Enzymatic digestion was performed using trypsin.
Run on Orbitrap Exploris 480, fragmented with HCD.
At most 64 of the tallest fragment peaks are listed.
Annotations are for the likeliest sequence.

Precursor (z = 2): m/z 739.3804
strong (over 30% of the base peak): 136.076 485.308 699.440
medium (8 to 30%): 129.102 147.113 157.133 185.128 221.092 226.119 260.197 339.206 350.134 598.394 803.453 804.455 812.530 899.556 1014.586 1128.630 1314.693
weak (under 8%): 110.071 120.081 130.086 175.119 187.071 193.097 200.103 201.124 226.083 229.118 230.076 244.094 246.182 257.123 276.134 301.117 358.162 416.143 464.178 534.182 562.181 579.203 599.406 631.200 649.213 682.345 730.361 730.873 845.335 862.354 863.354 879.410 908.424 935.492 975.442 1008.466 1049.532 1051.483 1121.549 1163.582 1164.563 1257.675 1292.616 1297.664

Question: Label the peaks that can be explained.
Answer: {"y(1)-H2O": 129.102, "y(1)-NH3": 130.086, "imm Y": 136.076, "y(1)": 147.113, "int. GE": 187.071, "a(2)": 193.097, "int. SL": 201.124, "b(2)": 221.092, "int. EN-H2O": 226.083, "int. PQ": 226.119, "int. ND": 230.076, "int. EN": 244.094, "y(2)": 260.197, "int. GEN": 301.117, "int. LPQ": 339.206, "b(3)": 350.134, "int. GEND": 416.143, "b(4)": 464.178, "y(4)": 485.308, "b(5)-NH3": 562.181, "b(5)": 579.203, "y(5)": 598.394, "b(6)-NH3": 649.213, "y(6)": 699.440, "precursor-NH3++": 730.873, "y(7)": 812.530, "b(8)-H2O": 862.354, "y(8)": 899.556, "b(9)-H2O": 975.442, "y(9)": 1014.586, "y(10)": 1128.630, "y(11)": 1257.675, "y(12)-NH3": 1297.664, "y(12)": 1314.693}

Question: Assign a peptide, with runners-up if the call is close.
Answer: YGENDSLTLPQLK (confident)